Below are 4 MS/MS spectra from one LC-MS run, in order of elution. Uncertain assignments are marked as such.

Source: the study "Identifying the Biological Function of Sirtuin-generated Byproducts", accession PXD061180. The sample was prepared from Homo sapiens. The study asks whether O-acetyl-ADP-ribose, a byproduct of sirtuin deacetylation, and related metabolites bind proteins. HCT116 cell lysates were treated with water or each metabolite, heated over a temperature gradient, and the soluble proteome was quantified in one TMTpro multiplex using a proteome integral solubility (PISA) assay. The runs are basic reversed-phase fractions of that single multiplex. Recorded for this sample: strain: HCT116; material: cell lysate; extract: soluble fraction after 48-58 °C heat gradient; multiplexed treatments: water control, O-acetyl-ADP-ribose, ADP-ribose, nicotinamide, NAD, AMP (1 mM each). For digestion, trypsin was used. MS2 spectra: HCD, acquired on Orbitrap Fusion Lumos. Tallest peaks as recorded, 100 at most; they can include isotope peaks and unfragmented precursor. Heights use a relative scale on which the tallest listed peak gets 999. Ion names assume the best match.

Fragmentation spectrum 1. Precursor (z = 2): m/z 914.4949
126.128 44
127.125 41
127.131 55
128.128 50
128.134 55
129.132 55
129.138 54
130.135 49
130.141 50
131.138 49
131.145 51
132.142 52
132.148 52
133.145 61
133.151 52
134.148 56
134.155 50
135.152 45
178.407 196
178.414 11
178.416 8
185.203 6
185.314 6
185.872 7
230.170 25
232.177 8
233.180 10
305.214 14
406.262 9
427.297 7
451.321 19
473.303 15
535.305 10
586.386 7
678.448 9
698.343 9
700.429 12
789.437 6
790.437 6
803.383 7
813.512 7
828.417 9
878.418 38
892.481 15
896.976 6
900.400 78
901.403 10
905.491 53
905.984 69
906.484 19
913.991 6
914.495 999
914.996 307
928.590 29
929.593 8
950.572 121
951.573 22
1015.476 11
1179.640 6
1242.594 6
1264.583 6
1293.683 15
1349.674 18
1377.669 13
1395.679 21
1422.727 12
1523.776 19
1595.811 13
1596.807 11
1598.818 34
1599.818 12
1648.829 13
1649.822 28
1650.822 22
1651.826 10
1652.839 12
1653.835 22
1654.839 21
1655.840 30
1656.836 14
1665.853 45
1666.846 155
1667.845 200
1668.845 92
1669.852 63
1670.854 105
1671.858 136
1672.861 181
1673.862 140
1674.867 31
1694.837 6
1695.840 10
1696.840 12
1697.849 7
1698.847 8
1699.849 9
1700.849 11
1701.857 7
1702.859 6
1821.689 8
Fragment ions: 451.321 (y1), 678.448 (y3), 928.590 (y5), 1179.640 (y7), 1293.683 (y8), 1422.727 (y9), 406.262 (b1), 535.305 (b2), 900.400 (b5), 1264.583 (b8), 1377.669 (b9), 1349.674 (a9), 905.491 (parent-18(2+)), 905.984 (parent-17(2+)), 914.495 (parent(2+)), 305.214 (tag ion), 126.128 (tag reporter), 127.125 (tag reporter), 127.131 (tag reporter), 128.128 (tag reporter), 128.134 (tag reporter), 129.132 (tag reporter), 129.138 (tag reporter), 130.135 (tag reporter), 130.141 (tag reporter), 131.138 (tag reporter), 131.145 (tag reporter), 132.142 (tag reporter), 132.148 (tag reporter), 133.145 (tag reporter), 133.151 (tag reporter), 134.148 (tag reporter), 134.155 (tag reporter), 135.152 (tag reporter), 901.403 (b5 iso1), 906.484 (parent-17(2+) iso1), 914.996 (parent(2+) iso1), 929.593 (y5 iso1)
Ranking: {"[TMTpro]-TENNDHINLK[TMTpro] + a sodium ion in place of a proton (+21.982 Da) (site open)": "90%"}

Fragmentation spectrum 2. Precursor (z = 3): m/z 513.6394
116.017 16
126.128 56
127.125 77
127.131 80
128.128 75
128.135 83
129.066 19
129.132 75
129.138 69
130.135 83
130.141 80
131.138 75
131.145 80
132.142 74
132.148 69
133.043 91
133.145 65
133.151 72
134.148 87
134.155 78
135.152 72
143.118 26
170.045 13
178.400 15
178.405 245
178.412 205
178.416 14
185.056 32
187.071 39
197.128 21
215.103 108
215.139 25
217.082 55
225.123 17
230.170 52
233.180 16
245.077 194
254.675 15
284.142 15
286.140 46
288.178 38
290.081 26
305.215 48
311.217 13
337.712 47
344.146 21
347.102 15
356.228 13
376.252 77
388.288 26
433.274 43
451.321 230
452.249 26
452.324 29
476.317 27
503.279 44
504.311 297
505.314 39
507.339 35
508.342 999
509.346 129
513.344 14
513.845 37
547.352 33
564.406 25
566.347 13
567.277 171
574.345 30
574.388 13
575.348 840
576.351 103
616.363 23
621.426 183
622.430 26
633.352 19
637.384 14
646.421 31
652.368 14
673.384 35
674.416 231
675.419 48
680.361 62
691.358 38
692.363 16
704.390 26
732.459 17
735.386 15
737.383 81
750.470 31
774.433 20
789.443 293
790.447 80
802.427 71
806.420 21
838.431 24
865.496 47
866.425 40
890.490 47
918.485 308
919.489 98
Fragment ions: 451.321 (y1), 508.342 (y2), 254.675 (y2(2+)), 621.426 (y3), 311.217 (y3(2+)), 750.470 (y4), 865.496 (y5), 376.252 (b1), 433.274 (b2), 504.311 (b3), 575.348 (b4), 674.416 (b5), 789.443 (b6), 918.485 (b7), 732.459 (y4-18), 476.317 (a3), 547.352 (a4), 646.421 (a5), 890.490 (a7), 129.066 (internal-GA), 215.103 (internal-VD), 217.082 (internal-DE-28), 245.077 (internal-DE), 286.140 (internal-AVD), 344.146 (internal-VDE), 305.215 (tag ion), 126.128 (tag reporter), 127.125 (tag reporter), 127.131 (tag reporter), 128.128 (tag reporter), 128.135 (tag reporter), 129.132 (tag reporter), 129.138 (tag reporter), 130.135 (tag reporter), 130.141 (tag reporter), 131.138 (tag reporter), 131.145 (tag reporter), 132.142 (tag reporter), 132.148 (tag reporter), 133.145 (tag reporter), 133.151 (tag reporter), 134.148 (tag reporter), 134.155 (tag reporter), 135.152 (tag reporter), 452.324 (y1 iso1), 505.314 (b3 iso1), 509.346 (y2 iso1), 576.351 (b4 iso1), 622.430 (y3 iso1), 675.419 (b5 iso1), 790.447 (b6 iso1), 919.489 (b7 iso1)
Ranking: {"[TMTpro]-AGAAVDELGK[TMTpro]": "99%"}
Chemical formula: C55[13C]14H117N13[15N]4O21; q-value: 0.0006; Specificity: one end was not made by the enzyme; Residues whose order the peaks leave open: none

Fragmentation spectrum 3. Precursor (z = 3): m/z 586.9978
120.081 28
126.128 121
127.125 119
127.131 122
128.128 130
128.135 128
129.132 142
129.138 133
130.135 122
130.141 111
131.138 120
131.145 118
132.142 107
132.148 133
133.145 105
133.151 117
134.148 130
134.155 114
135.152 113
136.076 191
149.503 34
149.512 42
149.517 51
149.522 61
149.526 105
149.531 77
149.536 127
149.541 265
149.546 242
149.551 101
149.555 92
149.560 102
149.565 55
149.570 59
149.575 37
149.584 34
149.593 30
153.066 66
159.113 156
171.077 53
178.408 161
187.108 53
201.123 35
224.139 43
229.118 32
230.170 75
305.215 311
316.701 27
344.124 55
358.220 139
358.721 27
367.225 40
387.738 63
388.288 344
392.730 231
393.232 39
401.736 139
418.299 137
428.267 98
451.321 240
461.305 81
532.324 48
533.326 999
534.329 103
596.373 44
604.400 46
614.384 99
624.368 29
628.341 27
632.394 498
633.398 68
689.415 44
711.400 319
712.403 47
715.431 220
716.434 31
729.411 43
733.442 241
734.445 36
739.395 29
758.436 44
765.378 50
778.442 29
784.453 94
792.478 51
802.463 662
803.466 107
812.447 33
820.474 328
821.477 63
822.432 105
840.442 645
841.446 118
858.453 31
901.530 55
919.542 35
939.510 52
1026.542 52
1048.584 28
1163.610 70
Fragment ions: no ion series assigned
Ranking: no confident match

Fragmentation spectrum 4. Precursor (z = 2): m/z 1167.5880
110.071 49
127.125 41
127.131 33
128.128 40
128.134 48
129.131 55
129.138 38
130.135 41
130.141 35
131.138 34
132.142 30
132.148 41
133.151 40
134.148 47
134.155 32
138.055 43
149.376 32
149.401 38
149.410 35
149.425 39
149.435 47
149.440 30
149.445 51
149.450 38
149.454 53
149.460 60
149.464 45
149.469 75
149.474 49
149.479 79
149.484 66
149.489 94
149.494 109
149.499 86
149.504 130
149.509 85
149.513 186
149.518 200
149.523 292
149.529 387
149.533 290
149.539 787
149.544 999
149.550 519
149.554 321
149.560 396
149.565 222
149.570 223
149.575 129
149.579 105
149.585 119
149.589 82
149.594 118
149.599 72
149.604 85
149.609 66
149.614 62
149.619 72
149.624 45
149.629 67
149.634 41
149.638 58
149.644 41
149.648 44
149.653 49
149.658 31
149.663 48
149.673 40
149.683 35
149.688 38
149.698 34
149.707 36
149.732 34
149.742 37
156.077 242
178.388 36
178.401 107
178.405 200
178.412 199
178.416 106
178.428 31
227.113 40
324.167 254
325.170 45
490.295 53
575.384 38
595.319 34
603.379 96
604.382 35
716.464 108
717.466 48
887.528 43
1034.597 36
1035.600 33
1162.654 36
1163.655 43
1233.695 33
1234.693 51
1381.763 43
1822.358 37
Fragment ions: 156.077 (y1), 227.113 (y2), 324.167 (y3), 595.319 (y6), 490.295 (b2), 603.379 (b3), 716.464 (b4), 887.528 (b6), 1034.597 (b7), 1162.654 (b8), 1233.695 (b9), 575.384 (a3), 110.071 (imm. H), 127.125 (tag reporter), 127.131 (tag reporter), 128.128 (tag reporter), 128.134 (tag reporter), 129.131 (tag reporter), 129.138 (tag reporter), 130.135 (tag reporter), 130.141 (tag reporter), 131.138 (tag reporter), 132.142 (tag reporter), 132.148 (tag reporter), 133.151 (tag reporter), 134.148 (tag reporter), 134.155 (tag reporter), 325.170 (y3 iso1), 604.382 (b3 iso1), 717.466 (b4 iso1), 1035.600 (b7 iso1), 1163.655 (b8 iso1)
Ranking: {"[TMTpro]-GQIIGNFQAFDEDTGLPAH": "90%"}
Chemical formula: C98[13C]7H157N25[15N]2O33; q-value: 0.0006; Specificity: one end was not made by the enzyme; Residues whose order the peaks leave open: G1-Q2, G5-N6, F10-D13, T14-L16